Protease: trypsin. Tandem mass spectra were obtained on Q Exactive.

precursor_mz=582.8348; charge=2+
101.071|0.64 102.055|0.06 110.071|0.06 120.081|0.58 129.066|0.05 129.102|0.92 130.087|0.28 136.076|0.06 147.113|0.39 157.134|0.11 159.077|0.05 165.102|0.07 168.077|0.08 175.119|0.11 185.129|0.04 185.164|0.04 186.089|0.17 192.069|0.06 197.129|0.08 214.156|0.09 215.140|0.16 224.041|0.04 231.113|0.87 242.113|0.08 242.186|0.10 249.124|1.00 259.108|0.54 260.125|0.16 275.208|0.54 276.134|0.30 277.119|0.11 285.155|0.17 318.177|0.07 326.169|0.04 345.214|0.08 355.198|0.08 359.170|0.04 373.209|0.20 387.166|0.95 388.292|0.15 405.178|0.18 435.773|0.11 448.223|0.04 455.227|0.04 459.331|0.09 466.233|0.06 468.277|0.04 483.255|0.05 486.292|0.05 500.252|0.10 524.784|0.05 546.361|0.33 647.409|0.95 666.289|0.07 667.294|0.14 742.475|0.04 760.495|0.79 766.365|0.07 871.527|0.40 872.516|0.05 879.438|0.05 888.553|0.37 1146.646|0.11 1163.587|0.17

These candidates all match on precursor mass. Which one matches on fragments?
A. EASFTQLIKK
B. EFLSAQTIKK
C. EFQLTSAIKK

C, i.e. EFQLTSAIKK. Match counts for b and y ions: 3 for A, 5 for B and 10 for C.

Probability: 99%
Fragment assignments:
101.07  imm(Q)
102.06  a1
120.08  imm(F)
129.10  y1-H2O
130.09  y1-NH3
147.11  y1
157.13  int AI-CO
159.08  int SA
185.13  int AI
197.13  int LT-H2O
215.14  int LT
242.11  int TSA-H2O
242.19  int IK
249.12  a2
259.11  b2-H2O
260.13  int TSA
275.21  y2
276.13  int FQ
277.12  b2
373.21  int LTSA
387.17  b3-H2O
388.29  y3
405.18  b3
435.77  y8-H2O^2
459.33  y4
500.25  b4-H2O
546.36  y5
647.41  y6
742.48  y7-H2O
760.50  y7
871.53  y8-NH3
888.55  y8